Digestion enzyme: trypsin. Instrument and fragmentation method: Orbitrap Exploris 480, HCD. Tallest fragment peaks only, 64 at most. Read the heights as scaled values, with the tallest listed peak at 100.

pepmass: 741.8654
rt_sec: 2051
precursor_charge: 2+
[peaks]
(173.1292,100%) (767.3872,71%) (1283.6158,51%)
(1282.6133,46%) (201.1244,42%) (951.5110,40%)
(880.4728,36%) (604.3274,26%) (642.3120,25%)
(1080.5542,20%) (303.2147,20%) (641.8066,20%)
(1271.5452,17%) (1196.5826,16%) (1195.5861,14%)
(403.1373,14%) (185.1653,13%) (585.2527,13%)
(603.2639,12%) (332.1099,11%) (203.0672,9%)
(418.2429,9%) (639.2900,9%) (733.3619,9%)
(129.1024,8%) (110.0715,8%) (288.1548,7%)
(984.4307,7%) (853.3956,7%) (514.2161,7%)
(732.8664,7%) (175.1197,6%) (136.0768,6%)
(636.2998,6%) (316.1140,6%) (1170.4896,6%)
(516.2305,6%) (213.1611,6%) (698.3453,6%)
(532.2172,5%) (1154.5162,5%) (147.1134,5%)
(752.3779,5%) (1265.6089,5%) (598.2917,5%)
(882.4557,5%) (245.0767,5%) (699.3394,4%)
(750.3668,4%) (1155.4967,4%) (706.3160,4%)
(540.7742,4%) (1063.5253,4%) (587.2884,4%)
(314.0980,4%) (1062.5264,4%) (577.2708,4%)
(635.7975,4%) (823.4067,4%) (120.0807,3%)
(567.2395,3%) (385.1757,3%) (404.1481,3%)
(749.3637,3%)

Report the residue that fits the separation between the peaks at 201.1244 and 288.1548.
The distance between the peaks is 87.0304, which fits the residue mass of serine (S), 87.0320.

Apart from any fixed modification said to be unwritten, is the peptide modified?
No, nothing to report.

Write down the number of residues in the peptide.
Residues: 12.

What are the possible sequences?
SLSDEAIYWDRK, 99%

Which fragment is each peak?
173.13: a2
767.39: y5
1283.62: y10 13C
1282.61: y10
201.12: b2
951.51: y7
880.47: y6
604.33: y4
642.31: y10 2+ 13C
1080.55: y8
303.21: y2
641.81: y10 2+
1196.58: y9 13C
1195.59: y9
585.25: b6-H2O
603.26: b6
332.11: internal-SDE
203.07: internal-SD
418.24: y3
733.36: precursor-NH3 2+
129.10: y1-H2O
288.15: b3
514.22: b5-H2O
732.87: precursor-H2O 2+
136.08: Imm-Y
316.11: internal-DEA
698.35: y11 2+
147.11: y1
598.29: y9 2+
245.08: internal-DE
750.37: y5-NH3
540.77: y8 2+
1063.53: y8-NH3
587.29: y4-NH3
314.10: internal-SDE-H2O
1062.53: y8-H2O
385.18: b4-H2O